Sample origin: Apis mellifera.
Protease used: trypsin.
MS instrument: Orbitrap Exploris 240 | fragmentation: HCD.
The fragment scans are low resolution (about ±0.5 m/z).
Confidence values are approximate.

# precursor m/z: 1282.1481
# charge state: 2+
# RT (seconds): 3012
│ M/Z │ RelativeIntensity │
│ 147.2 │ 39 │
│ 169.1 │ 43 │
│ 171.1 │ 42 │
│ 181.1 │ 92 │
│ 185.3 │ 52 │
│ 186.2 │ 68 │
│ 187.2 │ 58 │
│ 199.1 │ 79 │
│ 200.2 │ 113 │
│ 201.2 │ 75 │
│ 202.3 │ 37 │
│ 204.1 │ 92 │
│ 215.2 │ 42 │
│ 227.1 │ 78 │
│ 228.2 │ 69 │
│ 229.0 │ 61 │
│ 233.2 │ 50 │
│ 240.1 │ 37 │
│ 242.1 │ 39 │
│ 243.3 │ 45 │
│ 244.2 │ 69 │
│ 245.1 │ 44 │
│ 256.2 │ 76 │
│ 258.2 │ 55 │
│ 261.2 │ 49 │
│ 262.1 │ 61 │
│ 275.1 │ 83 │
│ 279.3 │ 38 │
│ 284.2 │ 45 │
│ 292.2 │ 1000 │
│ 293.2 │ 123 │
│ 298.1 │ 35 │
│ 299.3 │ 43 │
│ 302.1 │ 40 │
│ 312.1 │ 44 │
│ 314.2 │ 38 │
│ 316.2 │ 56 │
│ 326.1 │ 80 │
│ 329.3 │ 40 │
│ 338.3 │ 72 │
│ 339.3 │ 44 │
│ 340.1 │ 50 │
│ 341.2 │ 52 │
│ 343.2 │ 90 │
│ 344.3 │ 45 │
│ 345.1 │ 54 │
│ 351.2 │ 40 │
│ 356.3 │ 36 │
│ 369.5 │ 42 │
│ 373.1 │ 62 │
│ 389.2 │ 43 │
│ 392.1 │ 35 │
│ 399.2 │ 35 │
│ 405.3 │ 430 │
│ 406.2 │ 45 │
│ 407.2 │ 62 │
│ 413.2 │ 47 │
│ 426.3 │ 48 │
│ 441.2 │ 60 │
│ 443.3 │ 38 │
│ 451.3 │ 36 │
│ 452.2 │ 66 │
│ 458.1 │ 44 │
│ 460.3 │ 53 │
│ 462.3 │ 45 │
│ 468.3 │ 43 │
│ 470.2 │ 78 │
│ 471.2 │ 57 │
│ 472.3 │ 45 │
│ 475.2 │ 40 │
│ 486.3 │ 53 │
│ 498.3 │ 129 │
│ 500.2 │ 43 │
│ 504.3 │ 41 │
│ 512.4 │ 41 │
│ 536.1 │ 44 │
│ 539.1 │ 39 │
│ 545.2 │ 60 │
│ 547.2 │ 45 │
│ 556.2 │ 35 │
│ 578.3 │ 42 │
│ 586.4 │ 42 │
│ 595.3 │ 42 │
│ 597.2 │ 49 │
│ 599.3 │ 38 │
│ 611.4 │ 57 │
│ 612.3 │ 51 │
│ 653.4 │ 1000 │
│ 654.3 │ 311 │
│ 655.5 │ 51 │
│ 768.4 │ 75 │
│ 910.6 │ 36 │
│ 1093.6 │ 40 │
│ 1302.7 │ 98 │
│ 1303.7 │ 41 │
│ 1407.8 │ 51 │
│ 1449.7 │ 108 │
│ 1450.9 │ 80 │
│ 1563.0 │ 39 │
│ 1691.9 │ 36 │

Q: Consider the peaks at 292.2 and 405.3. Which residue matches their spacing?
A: With a residue mass of 113.1, leucine or isoleucine (L/I) matches the gap of 113.1.

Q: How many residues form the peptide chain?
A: The peptide is 22 residues long.

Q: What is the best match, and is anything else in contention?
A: YQIVPSALEIFSTSMKDPAFYR
Probability correct: 0.98

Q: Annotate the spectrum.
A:
- 275.1: b2-NH3
- 292.2: b2
- 338.3: y2
- 405.3: b3
- 406.2: b3 isotope
- 468.3: y3-NH3
- 486.3: b4-H2O
- 504.3: b4
- 653.4: y5
- 654.3: y5 isotope
- 768.4: y6
- 1302.7: y11
- 1303.7: y11 isotope
- 1449.7: y12
- 1450.9: y12 isotope
- 1563.0: y13
- 1691.9: y14

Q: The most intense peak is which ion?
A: For m/z 292.2, the assignment is b2: the first 2 residues (YQ), charge 1+.